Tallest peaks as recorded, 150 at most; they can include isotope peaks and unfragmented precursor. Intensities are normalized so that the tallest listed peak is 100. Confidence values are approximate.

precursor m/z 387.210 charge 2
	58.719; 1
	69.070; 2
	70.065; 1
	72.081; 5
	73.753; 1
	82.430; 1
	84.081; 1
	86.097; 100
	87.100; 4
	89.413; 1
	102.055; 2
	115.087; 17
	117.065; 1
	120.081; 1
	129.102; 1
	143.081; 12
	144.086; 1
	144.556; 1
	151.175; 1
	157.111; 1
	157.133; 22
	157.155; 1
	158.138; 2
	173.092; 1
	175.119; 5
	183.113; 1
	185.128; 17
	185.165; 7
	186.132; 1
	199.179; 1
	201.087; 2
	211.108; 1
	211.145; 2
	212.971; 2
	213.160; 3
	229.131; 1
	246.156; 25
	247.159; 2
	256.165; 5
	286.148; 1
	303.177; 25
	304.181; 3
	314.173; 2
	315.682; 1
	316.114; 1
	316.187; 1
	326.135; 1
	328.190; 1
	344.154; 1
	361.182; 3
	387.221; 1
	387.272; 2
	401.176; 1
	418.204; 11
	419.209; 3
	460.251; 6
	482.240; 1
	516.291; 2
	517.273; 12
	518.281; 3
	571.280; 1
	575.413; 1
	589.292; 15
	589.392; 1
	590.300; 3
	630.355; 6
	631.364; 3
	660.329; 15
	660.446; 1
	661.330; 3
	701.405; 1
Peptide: IAEVDAR
Confidence: near certain, 98%
Modified residues: none
Chemical formula: C32H56N10O12
Monoisotopic mass: 772.4079 Da
Measured neutral mass: 772.405 Da
Peak identities: 72.081 [imm(V)] | 86.097 [imm(L/I)] | 87.100 [imm(L/I) iso1] | 102.055 [imm(E)] | 157.133 [a2] | 158.138 [a2 iso1] | 173.092 [int(AE-CO)] | 175.119 [y1] | 185.128 [b2] | 186.132 [b2 iso1] | 201.087 [int(AE)] | 229.131 [y2-NH3] | 246.156 [y2] | 247.159 [y2 iso1] | 286.148 [y5-H2O++] | 314.173 [b3] | 344.154 [y3-NH3] | 361.182 [y3] | 460.251 [y4] | 571.280 [y5-H2O] | 589.292 [y5] | 590.300 [y5 iso1] | 660.329 [y6] | 661.330 [y6 iso1]

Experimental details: Sample source (organism): Bos taurus. The digestion used trypsin. Run on Q Exactive HF.